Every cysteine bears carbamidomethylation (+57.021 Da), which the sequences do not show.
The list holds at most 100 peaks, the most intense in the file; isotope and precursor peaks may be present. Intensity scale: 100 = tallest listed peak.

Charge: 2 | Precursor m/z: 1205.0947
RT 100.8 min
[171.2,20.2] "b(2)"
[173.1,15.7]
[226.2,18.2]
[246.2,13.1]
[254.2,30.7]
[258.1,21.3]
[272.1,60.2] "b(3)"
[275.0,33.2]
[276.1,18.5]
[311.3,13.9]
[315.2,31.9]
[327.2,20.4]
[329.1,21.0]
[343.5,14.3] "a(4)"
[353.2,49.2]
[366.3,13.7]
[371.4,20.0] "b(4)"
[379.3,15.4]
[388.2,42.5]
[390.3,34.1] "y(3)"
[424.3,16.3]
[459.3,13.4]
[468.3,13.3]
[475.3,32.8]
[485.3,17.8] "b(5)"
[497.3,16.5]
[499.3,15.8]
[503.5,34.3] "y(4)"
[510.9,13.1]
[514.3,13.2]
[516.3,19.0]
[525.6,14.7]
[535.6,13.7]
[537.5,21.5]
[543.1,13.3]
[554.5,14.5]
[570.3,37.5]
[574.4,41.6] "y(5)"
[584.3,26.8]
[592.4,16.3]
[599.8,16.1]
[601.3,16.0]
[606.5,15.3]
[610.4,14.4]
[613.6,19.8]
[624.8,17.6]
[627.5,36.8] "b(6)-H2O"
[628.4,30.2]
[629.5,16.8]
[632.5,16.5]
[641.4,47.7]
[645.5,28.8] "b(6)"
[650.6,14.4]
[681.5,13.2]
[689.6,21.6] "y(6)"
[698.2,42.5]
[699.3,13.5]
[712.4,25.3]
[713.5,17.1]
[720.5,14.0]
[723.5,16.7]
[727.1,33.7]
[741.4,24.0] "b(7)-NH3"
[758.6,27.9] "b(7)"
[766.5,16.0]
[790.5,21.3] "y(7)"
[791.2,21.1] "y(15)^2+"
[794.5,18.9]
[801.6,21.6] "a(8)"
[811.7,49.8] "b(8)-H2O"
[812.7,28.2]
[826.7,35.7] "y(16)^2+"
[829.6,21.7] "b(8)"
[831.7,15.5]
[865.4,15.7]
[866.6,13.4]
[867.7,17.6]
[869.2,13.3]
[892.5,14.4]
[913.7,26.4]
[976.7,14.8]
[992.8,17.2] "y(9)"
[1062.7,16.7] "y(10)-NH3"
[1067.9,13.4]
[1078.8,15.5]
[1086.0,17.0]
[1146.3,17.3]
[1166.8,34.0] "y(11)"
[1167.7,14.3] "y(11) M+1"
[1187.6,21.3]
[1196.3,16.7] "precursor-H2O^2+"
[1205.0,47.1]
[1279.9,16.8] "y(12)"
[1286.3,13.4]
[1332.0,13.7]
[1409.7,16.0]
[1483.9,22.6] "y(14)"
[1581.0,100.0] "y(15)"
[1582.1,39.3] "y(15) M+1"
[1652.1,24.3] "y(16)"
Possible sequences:
- GITVNCIAPGFISSAMTDALNEK, probability 99%
Modifications: only the fixed ones
Share of listed intensity explained: 37%
Bonds covered: 16 of 22
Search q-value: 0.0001
Protein's organism: Methylorubrum extorquens
Precursor neutral mass: 2408.175 Da

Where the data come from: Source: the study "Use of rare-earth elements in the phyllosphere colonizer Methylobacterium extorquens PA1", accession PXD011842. Biological source: Methylorubrum extorquens PA1. The sample: strain: PA1; material: bacterial cells. The protein sample was treated with trypsin for digestion. Measured on Orbitrap Fusion (HCD). Low-resolution MS/MS; allow 0.5 m/z on fragment masses.